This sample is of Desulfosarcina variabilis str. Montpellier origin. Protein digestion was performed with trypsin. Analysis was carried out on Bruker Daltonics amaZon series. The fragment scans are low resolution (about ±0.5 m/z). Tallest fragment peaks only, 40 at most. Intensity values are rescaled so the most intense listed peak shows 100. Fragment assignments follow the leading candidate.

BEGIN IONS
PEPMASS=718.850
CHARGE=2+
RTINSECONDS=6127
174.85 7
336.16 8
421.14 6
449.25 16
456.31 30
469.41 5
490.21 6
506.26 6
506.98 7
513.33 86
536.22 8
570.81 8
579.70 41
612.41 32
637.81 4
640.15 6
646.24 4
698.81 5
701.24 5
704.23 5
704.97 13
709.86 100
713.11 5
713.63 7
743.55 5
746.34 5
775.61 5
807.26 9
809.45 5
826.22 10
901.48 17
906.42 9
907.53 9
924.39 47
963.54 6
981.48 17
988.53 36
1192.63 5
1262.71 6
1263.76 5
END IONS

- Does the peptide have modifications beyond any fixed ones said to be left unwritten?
  Yes - carbamidomethylation on C6.

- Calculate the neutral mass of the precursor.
  A neutral mass of 1435.685 Da follows from (m/z − 1.00728) × 2.

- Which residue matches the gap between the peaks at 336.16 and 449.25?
  A residue mass of 113.08, that of leucine or isoleucine (L/I), matches the observed gap of 113.09.

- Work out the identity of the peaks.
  {"456.31": "y4", "513.33": "y5 +G", "612.41": "y6 +V", "901.48": "y8 +C[+57.0215]E", "988.53": "y9 +S", "579.70": "y11++ +GL", "336.16": "b3 +YDG", "449.25": "b4 +L", "536.22": "b5 +S", "924.39": "b8 +C[+57.0215]EV", "981.48": "b9 +G", "1262.71": "b12 +PLA", "570.81": "y11-H2O++", "807.26": "b7-H2O", "906.42": "b8-H2O", "963.54": "b9-H2O", "421.14": "a4", "709.86": "p-H2O++", "1263.76": "b12 isotope"}

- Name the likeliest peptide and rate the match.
  YDGLSC[+57.0215]EVGPLAR
Estimated confidence: 0.99

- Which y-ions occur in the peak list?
  y4, y5, y6, y8, y9 and y11.